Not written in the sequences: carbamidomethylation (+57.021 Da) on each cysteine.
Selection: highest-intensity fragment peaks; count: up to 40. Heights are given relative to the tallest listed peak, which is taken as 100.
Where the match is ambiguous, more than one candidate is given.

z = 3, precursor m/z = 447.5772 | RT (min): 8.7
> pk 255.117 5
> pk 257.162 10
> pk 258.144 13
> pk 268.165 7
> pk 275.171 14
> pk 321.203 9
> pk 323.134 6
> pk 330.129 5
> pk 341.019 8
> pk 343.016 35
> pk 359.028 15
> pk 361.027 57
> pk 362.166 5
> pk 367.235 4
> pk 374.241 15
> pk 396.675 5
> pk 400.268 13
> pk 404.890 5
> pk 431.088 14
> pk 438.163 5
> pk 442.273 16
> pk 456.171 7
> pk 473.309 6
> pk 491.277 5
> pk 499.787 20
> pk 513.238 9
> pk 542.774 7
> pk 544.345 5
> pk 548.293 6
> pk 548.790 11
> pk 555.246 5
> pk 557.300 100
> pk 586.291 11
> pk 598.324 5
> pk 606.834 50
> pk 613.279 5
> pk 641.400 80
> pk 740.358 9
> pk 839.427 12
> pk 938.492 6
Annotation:
275.171 y2 +QK
374.241 y3 +V
473.309 y4 +V
544.345 y5 +A
641.400 y6 +P
321.203 y6++
442.273 y8++ +NK
499.787 y9++ +D
557.300 y10++ +D
606.834 y11++ +V
404.890 y11+++
257.162 y2-H2O
258.144 y2-NH3
491.277 y9-NH3++
548.293 y10-H2O++
548.790 y10-NH3++
598.324 y11-NH3++
268.165 internal-PAV
330.129 internal-VDD
367.235 internal-PAVV
Possible sequences:
* GAVDDNKPAVVQK | 0.99
Calculated monoisotopic mass: 1339.7096 Da | Precursor mass error: +0.1 ppm | Explained intensity: 62% | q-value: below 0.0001 | Taxon: Myxococcus xanthus | Precursor neutral mass: 1339.710 Da | Residues whose order the peaks leave open: G1-A2, N6-K7, Q12-K13

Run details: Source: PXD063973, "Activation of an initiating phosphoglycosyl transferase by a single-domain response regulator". Origin (species): Myxococcus xanthus DK 1622. The sample: strain: DK1622 background; material: cells. Protease used: trypsin. Spectra from Orbitrap Exploris 480, fragmentation method HCD.